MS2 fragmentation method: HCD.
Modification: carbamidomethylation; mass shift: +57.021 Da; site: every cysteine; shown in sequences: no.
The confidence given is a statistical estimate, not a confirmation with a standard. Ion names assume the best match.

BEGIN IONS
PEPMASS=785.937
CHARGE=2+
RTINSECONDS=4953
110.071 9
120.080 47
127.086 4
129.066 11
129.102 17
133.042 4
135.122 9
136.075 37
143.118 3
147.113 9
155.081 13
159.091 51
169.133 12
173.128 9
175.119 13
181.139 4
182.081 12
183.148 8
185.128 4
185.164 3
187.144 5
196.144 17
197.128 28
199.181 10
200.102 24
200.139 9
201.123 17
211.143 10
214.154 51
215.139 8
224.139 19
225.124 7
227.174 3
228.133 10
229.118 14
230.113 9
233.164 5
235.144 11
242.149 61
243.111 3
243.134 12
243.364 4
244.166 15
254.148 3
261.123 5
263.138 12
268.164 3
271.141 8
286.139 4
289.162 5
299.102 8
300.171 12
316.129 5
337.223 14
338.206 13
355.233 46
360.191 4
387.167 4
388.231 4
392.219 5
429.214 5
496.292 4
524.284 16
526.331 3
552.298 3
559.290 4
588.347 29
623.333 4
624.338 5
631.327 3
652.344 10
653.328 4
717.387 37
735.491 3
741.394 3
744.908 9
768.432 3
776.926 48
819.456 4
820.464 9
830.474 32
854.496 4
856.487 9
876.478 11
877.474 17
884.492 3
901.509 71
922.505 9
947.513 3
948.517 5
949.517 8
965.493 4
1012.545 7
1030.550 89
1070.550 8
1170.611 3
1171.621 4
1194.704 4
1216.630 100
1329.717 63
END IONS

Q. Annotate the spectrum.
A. y1 = 175.119; y2 = 289.162; y3 = 388.231; y5 = 588.347; y6 = 717.387; y7 = 830.474; y8 = 901.509; y9 = 1030.550; y10 = 1216.630; y11 = 1329.717; b2 = 242.149; b3 = 355.233; b6 = 741.394; b9 = 1070.550; y8-NH3 = 884.492; y9-H2O = 1012.545; b2-H2O = 224.139; b2-NH3 = 225.124; b3-H2O = 337.223; b3-NH3 = 338.206; b4-NH3 = 524.284; b5-H2O = 652.344; b5-NH3 = 653.328; a2 = 214.154; p-H2O(2+) = 776.926; int(SL-CO) = 173.128; int(AL) = 185.128; int(LL-CO) = 199.181; int(SL) = 201.123; int(LE-CO) = 215.139; int(LL) = 227.174; int(LE) = 243.134; int(LW) = 300.171; int(WE) = 316.129; int(WEA) = 387.167; int(LWE) = 429.214; imm(W) = 159.091

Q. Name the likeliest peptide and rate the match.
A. QLLWEALESLVNR
Estimated confidence: 0.99
Close rivals: n/a

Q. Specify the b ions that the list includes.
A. b2, b3, b6 and b9.

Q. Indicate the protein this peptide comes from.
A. Inverted formin-2 (INF2, Q27J81), residues 309 to 321.